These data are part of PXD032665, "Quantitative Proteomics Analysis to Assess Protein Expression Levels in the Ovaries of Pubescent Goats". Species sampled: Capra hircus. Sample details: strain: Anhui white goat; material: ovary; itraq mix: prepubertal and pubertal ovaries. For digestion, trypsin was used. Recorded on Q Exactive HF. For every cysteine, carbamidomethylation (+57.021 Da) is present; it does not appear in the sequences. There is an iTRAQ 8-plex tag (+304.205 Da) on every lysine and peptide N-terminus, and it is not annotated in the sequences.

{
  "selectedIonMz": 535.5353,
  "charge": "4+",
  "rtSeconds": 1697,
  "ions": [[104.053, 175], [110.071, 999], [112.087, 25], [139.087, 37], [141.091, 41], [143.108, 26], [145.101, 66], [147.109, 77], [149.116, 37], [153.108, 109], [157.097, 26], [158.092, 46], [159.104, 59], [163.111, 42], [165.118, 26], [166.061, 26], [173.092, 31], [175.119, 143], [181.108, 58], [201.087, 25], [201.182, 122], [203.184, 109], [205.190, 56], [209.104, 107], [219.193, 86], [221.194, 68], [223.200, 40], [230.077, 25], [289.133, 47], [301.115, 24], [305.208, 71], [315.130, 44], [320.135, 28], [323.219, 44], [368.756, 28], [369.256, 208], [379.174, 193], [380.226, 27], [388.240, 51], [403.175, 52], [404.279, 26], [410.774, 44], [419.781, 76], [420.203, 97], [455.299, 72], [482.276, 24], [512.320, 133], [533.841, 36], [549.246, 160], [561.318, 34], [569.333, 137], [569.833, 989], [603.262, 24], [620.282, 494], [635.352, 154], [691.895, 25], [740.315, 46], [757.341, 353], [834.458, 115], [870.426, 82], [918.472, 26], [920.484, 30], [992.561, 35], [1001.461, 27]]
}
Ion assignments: 175.119 y1, 420.203 y3, 549.246 y4, 620.282 y5, 757.341 y6, 379.174 y6++, 870.426 y7, 1001.461 y8, 369.256 b1++, 419.781 b2++, 455.299 b3++, 512.320 b4++, 569.833 b5++, 635.352 b6++, 691.895 b7++, 158.092 y1-NH3, 289.133 y2-NH3, 403.175 y3-NH3, 603.262 y5-NH3, 740.315 y6-NH3, 410.774 b2-H2O++, 561.318 b5-NH3++, 173.092 int. TA, 181.108 int. HA-CO, 201.087 int. AE, 209.104 int. HA, 230.077 int. ND, 301.115 int. AND, 315.130 int. AEN, 104.053 imm(M), 110.071 imm(H), 112.087 imm(R-NH3)
Ranking:
1. KTANDMIHAENMR: almost certain
Mass error: -3.0 ppm; Matched intensity: 74%; Bonds covered: 11 of 12; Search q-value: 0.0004; Protein match: Moesin (MSN, A0A452EEE2); Position in protein: 627-639; Organism: Capra hircus; Observed mass: 2138.112 Da; Order not shown by the fragments: N11-M12